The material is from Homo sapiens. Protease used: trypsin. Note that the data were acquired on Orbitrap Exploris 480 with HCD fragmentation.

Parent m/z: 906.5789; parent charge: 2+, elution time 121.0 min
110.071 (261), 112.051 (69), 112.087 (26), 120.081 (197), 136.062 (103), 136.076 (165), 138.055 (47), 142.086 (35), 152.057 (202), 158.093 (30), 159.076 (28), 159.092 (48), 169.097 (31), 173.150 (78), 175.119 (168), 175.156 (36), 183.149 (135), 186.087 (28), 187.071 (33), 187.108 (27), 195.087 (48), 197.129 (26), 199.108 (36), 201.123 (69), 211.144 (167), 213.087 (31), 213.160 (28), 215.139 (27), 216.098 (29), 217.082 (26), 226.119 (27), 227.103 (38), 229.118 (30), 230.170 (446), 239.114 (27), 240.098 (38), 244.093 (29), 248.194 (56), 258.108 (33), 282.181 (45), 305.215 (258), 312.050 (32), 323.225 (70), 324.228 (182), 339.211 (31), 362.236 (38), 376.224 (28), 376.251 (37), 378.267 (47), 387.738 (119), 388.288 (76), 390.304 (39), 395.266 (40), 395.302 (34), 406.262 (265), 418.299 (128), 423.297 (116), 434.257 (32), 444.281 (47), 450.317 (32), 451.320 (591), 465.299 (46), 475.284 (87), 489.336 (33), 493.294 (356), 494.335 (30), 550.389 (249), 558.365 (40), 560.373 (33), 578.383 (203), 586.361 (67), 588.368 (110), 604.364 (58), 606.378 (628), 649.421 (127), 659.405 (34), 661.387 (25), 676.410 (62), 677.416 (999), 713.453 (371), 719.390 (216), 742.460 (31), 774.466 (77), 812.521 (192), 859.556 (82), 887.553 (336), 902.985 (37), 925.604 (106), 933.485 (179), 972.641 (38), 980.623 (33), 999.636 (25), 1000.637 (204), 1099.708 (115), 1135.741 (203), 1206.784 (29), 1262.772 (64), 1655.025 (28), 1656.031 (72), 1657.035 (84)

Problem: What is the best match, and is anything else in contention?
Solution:
#1 [TMTpro]-TSLAPIIVYVK[TMTpro] - confident, 99%

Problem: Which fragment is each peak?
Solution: imm Y = 136.08; internal AP = 169.10; internal PI-CO = 183.15; internal SL = 201.12; internal PI = 211.14; internal IV = 213.16; internal LAP = 282.18; whole tag = 305.22; internal PII = 324.23; internal IVY = 376.22; a1 = 378.27; internal LAPI = 395.27; b1 = 406.26; internal PIIV = 423.30; y1 = 451.32; a2 = 465.30; b2-H2O = 475.28; b2 = 493.29; y2 = 550.39; a3 = 578.38; internal PIIVY = 586.36; b3-H2O = 588.37; b3 = 606.38; a4 = 649.42; b4-H2O = 659.41; b4 = 677.42; y3 = 713.45; b5 = 774.47; y4 = 812.52; a6 = 859.56; b6 = 887.55; y5 = 925.60; a7 = 972.64; b7 = 1000.64; b8 = 1099.71; y7 = 1135.74; y8 = 1206.78; b9 = 1262.77

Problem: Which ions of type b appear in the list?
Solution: b1, b2, b3, b4, b5, b6, b7, b8 and b9.